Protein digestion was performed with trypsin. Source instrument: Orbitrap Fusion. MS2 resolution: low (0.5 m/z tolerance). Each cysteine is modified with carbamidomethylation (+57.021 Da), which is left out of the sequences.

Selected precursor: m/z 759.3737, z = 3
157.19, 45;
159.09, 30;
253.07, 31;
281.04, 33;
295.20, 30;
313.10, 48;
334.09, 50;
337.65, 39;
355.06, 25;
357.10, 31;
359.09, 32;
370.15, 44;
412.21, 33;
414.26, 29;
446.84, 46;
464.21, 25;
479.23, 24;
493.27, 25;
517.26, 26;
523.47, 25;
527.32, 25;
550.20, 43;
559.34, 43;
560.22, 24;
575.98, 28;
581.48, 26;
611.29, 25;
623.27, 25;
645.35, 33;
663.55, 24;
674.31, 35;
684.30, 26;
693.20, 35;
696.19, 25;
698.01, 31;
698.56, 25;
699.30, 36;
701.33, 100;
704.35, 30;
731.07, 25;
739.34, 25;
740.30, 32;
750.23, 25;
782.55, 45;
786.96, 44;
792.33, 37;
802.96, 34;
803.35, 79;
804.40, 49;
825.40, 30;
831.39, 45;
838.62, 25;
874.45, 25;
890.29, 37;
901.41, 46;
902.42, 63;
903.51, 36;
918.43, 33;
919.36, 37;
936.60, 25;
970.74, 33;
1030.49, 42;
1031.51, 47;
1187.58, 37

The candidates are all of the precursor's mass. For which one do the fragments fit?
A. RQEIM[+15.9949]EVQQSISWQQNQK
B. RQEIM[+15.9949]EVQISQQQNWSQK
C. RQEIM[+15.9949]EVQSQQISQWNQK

RQEIM[+15.9949]EVQQSISWQQNQK, candidate A. Matched b and y ions: 14 for A, 9 for B and 12 for C.

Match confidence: 0.99
Explained peaks: Imm-W (159.09); b5(2+) (337.65); b3 (414.26); y4 (517.26); b4 (527.32); b10(2+) (623.27); y5 (645.35); b5 (674.31); b6 (803.35); b6 iso1 (804.40); y6 (831.39); a7 (874.45); b7 (902.42); b7 iso1 (903.51); y7 (918.43); b8 (1030.49); y8 (1031.51)